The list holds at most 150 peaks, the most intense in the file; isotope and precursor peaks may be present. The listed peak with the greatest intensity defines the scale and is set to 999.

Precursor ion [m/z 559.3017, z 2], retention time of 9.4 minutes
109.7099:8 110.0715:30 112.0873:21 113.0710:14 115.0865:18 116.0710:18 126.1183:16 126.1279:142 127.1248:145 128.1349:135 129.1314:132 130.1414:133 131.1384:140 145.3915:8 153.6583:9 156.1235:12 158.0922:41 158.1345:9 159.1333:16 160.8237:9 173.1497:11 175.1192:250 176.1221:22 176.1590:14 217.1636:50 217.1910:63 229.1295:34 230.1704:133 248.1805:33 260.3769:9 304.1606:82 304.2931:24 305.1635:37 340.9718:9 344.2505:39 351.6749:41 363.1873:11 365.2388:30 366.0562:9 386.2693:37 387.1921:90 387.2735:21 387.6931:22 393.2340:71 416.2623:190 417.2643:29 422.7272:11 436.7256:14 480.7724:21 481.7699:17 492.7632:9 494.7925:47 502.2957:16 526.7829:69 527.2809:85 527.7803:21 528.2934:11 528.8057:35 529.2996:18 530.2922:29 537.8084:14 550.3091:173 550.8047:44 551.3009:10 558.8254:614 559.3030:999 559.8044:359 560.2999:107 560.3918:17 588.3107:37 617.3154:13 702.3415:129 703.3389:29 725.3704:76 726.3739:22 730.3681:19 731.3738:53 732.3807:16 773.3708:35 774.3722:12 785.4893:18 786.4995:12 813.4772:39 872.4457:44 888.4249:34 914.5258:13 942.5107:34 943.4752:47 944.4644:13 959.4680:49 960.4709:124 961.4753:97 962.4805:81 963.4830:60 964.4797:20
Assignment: (tmt)-YHGDAVAR, probability 95%
PTMs: a TMT 6/10/11-plex tag on the N-terminus | Chemical formula: C46[13C]4H77N14[15N]O14 | Calculated mass: 1116.5879 Da | Precursor mass error: +0.8 ppm | Explained intensity: 59% | Bonds covered: 6 of 7 | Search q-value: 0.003 | Protein: Methylcrotonoyl-CoA carboxylase beta chain, mitochondrial (Mccc2, Q5XIT9) | Position in protein: 23-30 | Taxon: Rattus norvegicus | Precursor neutral mass: 1116.589 Da | Peptide ends: one end was not made by the enzyme
Ion assignments: 110.0715 = imm H, 112.0873 = imm R-NH3, 126.1183 = tag reporter, 126.1279 = tag reporter, 127.1248 = tag reporter, 128.1349 = tag reporter, 129.1314 = tag reporter, 130.1414 = tag reporter, 131.1384 = tag reporter, 158.0922 = y1-NH3+, 175.1192 = y1+, 176.1221 = y1+ isotope, 229.1295 = y2-NH3+, 230.1704 = tag ion, 351.6749 = b4++, 363.1873 = y7++, 365.2388 = a1+, 387.1921 = b5++, 387.6931 = b5++ isotope, 393.2340 = b1+, 416.2623 = y4+, 417.2643 = y4+ isotope, 436.7256 = b6++, 502.2957 = a2+, 530.2922 = b2+, 559.3030 = p++, 559.8044 = p++ isotope, 588.3107 = y6+, 702.3415 = b4+, 703.3389 = b4+ isotope, 725.3704 = y7+, 726.3739 = y7+ isotope, 773.3708 = b5+, 774.3722 = b5+ isotope, 872.4457 = b6+, 943.4752 = b7+

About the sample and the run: The sample is from Rattus norvegicus. Experimental condition: material: adenohypophysis; multiplexed conditions: negative control and GnRH (gonadorelin) treated. Protein digestion was performed with trypsin. Instrument used: Q Exactive HF. Fragmentation used: HCD.